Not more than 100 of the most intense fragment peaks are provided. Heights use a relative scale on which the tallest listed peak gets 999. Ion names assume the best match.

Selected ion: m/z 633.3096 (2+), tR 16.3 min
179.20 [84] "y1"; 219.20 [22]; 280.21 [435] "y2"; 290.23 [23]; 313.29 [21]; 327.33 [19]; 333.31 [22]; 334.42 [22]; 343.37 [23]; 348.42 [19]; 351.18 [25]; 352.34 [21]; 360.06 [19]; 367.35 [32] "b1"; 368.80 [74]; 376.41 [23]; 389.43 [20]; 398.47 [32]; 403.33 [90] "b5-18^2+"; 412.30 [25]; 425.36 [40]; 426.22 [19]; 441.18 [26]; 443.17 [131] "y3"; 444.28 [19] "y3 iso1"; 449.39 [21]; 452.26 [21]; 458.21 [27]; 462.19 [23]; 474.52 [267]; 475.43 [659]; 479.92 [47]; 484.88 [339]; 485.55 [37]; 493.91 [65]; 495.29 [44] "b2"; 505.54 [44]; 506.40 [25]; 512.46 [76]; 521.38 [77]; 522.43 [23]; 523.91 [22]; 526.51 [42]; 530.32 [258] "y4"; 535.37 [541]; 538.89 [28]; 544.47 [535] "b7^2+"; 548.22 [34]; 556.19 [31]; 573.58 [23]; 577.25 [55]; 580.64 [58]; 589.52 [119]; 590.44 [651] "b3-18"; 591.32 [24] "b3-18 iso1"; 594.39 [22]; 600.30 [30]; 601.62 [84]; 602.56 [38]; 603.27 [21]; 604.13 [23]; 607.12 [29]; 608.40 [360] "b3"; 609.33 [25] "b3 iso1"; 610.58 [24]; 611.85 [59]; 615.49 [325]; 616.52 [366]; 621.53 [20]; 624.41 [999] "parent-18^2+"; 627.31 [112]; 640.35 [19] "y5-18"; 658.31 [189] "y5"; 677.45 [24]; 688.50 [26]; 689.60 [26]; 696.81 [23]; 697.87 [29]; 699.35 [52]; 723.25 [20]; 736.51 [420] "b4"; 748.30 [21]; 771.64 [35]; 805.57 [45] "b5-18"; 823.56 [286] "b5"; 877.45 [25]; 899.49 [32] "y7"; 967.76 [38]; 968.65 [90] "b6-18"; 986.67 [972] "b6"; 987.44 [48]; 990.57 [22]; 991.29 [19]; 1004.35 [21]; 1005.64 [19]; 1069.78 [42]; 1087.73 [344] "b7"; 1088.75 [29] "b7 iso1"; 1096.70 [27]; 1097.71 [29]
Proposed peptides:
1. (+229.16)-HQIQSYTC(+57.02): near certain, 99%
Modified residues: a TMT 6/10/11-plex tag on the N-terminus and carbamidomethylation on C8
Theoretical neutral mass: 1264.6073 Da
Mass error: -2.1 ppm
Intensity explained: 56%
Cleavages seen: 7 of 7
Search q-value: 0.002
Protein match: Desmin (Des, P31001)
Position in protein: 325-332
Species: Mus musculus
Termini: one end was not made by the enzyme
Order taken from the database: none

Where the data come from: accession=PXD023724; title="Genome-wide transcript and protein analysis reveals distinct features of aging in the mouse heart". Taxon: Mus musculus. Experimental condition: strain: Diversity Outbred; material: heart; mixed in run: 10 mice of ages 6, 12 and 18 months, both sexes. Peptides were produced with trypsin as the protease. The fragmentation method was CID, and the measurements were made on Orbitrap Fusion. Low-resolution MS/MS; allow 0.5 m/z on fragment masses.